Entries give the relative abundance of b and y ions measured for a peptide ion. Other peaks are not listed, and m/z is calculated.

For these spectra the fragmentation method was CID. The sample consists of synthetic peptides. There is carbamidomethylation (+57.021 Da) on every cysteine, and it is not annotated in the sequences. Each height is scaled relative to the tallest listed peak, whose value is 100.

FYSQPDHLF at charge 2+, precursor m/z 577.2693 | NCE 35
166.086; 1.1 "y1"
266.132; 0.8 "y4++"
279.170; 2.7 "y2"
311.139; 43.8 "b2"
314.658; 0.6 "y5++"
398.171; 17.2 "b3"
416.229; 4.7 "y3"
422.203; 2.3 "y7++"
438.188; 1.0 "b7++"
494.730; 10.0 "b8++"
503.735; 5.2 "y8++"
526.230; 17.1 "b4"
531.256; 2.4 "y4"
623.282; 0.6 "b5"
628.309; 85.4 "y5"
738.309; 3.5 "b6"
756.367; 6.6 "y6"
843.400; 100.0 "y7"
875.368; 3.3 "b7"
988.452; 6.2 "b8"
1006.463; 3.3 "y8"

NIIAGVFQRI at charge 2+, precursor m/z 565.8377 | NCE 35
228.134; 39.9 "b2"
288.203; 15.1 "y2"
341.218; 55.6 "b3"
360.214; 0.2 "y6++"
412.255; 35.0 "b4"
416.262; 16.1 "y3"
452.274; 34.9 "y8++"
469.277; 7.3 "b5"
500.290; 100.0 "b9++"
508.816; 5.2 "y9++"
563.330; 0.1 "y4"
568.345; 0.7 "b6"
662.398; 12.1 "y5"
715.414; 8.6 "b7"
719.420; 81.6 "y6"
790.457; 83.2 "y7"
843.472; 9.2 "b8"
903.541; 82.1 "y8"
999.573; 2.7 "b9"
1016.625; 0.2 "y9"

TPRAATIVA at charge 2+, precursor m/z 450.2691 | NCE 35
189.123; 6.9 "y2"
199.108; 0.1 "b2"
299.669; 0.1 "b6++"
302.207; 0.5 "y3"
351.219; 0.1 "y7++"
355.209; 2.1 "b3"
356.211; 12.9 "b7++"
399.745; 0.1 "y8++"
403.255; 0.5 "y4"
405.745; 100.0 "b8++"
426.246; 0.2 "b4"
474.292; 0.1 "y5"
497.283; 1.6 "b5"
545.329; 0.2 "y6"
598.331; 2.1 "b6"
701.430; 0.1 "y7"
711.415; 36.5 "b7"
798.483; 0.1 "y8"
810.483; 1.7 "b8"

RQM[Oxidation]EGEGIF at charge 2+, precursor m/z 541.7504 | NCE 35
166.086; 10.4 "y1"
279.170; 2.5 "y2"
281.126; 0.1 "b4++"
285.167; 0.6 "b2"
336.192; 3.2 "y3"
374.158; 0.2 "b6++"
402.669; 3.9 "b7++"
432.202; 1.8 "b3"
459.211; 100.0 "b8++"
465.234; 0.9 "y4"
522.256; 2.0 "y5"
561.245; 1.6 "b4"
618.266; 1.2 "b5"
651.298; 1.3 "y6"
747.309; 9.5 "b6"
798.334; 0.8 "y7"
804.331; 11.9 "b7"
917.415; 31.4 "b8"

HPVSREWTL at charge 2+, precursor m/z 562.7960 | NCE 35
211.113; 0.1 "b4++"
233.150; 2.7 "y2"
235.119; 22.2 "b2"
289.164; 0.4 "b5++"
334.187; 1.1 "b3"
352.690; 0.1 "y5++"
353.685; 0.6 "b6++"
396.206; 0.2 "y6++"
419.229; 0.6 "y3"
421.219; 0.8 "b4"
445.740; 0.3 "y7++"
446.725; 4.8 "b7++"
494.267; 100.0 "y8++"
497.249; 14.2 "b8++"
548.271; 0.4 "y4"
577.320; 0.6 "b5"
704.373; 1.1 "y5"
706.363; 1.4 "b6"
791.405; 21.2 "y6"
890.473; 32.3 "y7"
892.442; 1.7 "b7"
987.526; 39.3 "y8"
993.490; 0.2 "b8"

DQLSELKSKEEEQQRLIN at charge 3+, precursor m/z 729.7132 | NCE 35
244.093; 22.0 "b2"
246.145; 1.6 "y2"
258.169; 1.2 "y4++"
322.198; 0.6 "y5++"
357.177; 8.1 "b3"
359.229; 1.2 "y3"
386.227; 2.4 "y6++"
444.209; 2.6 "b4"
451.235; 1.0 "b8++"
515.270; 7.9 "y8++"
515.282; 7.9 "b9++"
515.330; 7.9 "y4"
573.251; 3.2 "b5"
579.791; 8.5 "y9++"
579.804; 8.5 "b10++"
643.389; 29.5 "y5"
644.325; 14.3 "b11++"
687.355; 16.5 "y11++"
708.846; 17.5 "b12++"
751.402; 19.6 "y12++"
771.447; 15.4 "y6"
772.876; 9.2 "b13++"
807.944; 25.9 "y13++"
814.430; 5.0 "b7"
836.905; 5.4 "b14++"
872.465; 25.2 "y14++"
900.490; 12.8 "y7"
901.463; 9.3 "b8"
914.955; 10.3 "b15++"
915.981; 100.0 "y15++"
971.497; 42.6 "b16++"
972.523; 93.0 "y16++"
1028.039; 42.8 "b17++"
1029.532; 14.4 "y8"
1029.557; 14.4 "b9"
1158.575; 9.1 "y9"
1158.600; 9.1 "b10"
1286.670; 0.7 "y10"
1287.643; 1.7 "b11"
1373.702; 1.9 "y11"
1416.685; 0.6 "b12"
1544.744; 0.4 "b13"

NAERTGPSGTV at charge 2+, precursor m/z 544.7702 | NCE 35
186.087; 19.3 "b2"
219.134; 12.6 "y2"
276.155; 10.3 "y3"
315.130; 18.3 "b3"
315.154; 18.3 "b6++"
363.187; 4.3 "y4"
407.196; 82.5 "b8++"
435.707; 7.1 "b9++"
452.230; 5.4 "y9++"
460.240; 35.7 "y5"
471.231; 63.8 "b4"
486.231; 100.0 "b10++"
487.749; 37.6 "y10++"
517.262; 37.6 "y6"
572.279; 27.9 "b5"
618.309; 41.0 "y7"
629.300; 33.5 "b6"
726.353; 4.4 "b7"
774.410; 41.9 "y8"
813.385; 48.5 "b8"
870.406; 26.6 "b9"
903.453; 53.7 "y9"
971.454; 2.0 "b10"
974.490; 0.8 "y10"

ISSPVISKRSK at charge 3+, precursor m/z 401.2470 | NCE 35
117.576; 0.1 "y2++"
147.113; 0.1 "y1"
195.627; 0.1 "y3++"
201.123; 10.4 "b2"
234.145; 0.1 "y2"
259.674; 0.1 "y4++"
288.155; 0.2 "b3"
303.190; 0.2 "y5++"
359.732; 0.7 "y6++"
385.208; 0.3 "b4"
406.747; 0.1 "b8++"
409.266; 0.6 "y7++"
457.793; 13.3 "y8++"
484.277; 0.5 "b5"
484.798; 0.5 "b9++"
501.309; 100.0 "y9++"
518.341; 12.5 "y4"
528.314; 1.3 "b10++"
544.825; 71.2 "y10++"
597.361; 0.1 "b6"
605.373; 0.4 "y5"
718.457; 0.2 "y6"
817.525; 0.1 "y7"
914.578; 0.1 "y8"

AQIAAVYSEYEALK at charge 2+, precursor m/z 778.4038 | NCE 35
260.197; 1.7 "y2"
313.187; 7.8 "b3"
331.234; 4.7 "y3"
384.224; 6.6 "b4"
420.211; 0.5 "y7++"
455.261; 11.4 "b5"
460.277; 7.3 "y4"
501.743; 0.1 "y8++"
551.277; 0.2 "y9++"
554.330; 27.8 "b6"
622.314; 0.6 "y11++"
623.340; 11.1 "y5"
678.856; 11.0 "y12++"
717.393; 21.4 "b7"
742.885; 1.7 "y13++"
752.383; 15.1 "y6"
804.425; 7.1 "b8"
839.415; 50.3 "y7"
933.468; 7.7 "b9"
1002.478; 100.0 "y8"
1096.531; 6.5 "b10"
1101.546; 41.9 "y9"
1172.583; 33.2 "y10"
1225.573; 6.5 "b11"
1243.620; 29.1 "y11"
1296.611; 4.4 "b12"
1356.705; 15.5 "y12"
1409.695; 11.6 "b13"
1484.763; 0.1 "y13"

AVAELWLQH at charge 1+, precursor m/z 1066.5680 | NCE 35
371.193; 4.5 "b4"
397.219; 21.7 "y3"
484.277; 17.7 "b5"
583.299; 30.5 "y4"
670.356; 61.3 "b6"
696.383; 18.7 "y5"
783.440; 100.0 "b7"
825.425; 4.9 "y6"
896.462; 23.3 "y7"
911.499; 54.2 "b8"

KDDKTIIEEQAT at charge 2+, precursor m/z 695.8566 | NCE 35
244.129; 7.4 "b2"
319.161; 4.9 "y3"
351.195; 2.0 "b6++"
359.156; 11.6 "b3"
407.737; 0.8 "b7++"
448.204; 5.5 "y4"
472.258; 3.8 "b8++"
487.251; 26.5 "b4"
536.780; 2.5 "b9++"
574.296; 2.6 "y10++"
577.246; 15.0 "y5"
588.299; 6.5 "b5"
600.809; 28.8 "b10++"
631.809; 0.7 "y11++"
636.328; 87.5 "b11++"
690.330; 0.7 "y6"
701.383; 9.9 "b6"
803.415; 5.9 "y7"
814.467; 100.0 "b7"
904.462; 5.4 "y8"
943.509; 43.5 "b8"
1032.557; 12.3 "y9"
1072.552; 29.5 "b9"
1147.584; 23.3 "y10"
1200.611; 8.3 "b10"
1262.611; 16.6 "y11"
1271.648; 1.1 "b11"

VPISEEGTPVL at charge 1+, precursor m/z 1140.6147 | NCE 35
328.223; 2.4 "y3"
397.245; 1.4 "b4"
429.271; 2.1 "y4"
486.292; 5.9 "y5"
526.287; 6.2 "b5"
615.335; 2.9 "y6"
655.330; 26.7 "b6"
712.351; 11.3 "b7"
744.377; 3.0 "y7"
813.399; 98.3 "b8"
831.409; 8.2 "y8"
910.452; 11.1 "b9"
944.494; 0.9 "y9"
1009.520; 100.0 "b10"
1041.546; 5.2 "y10"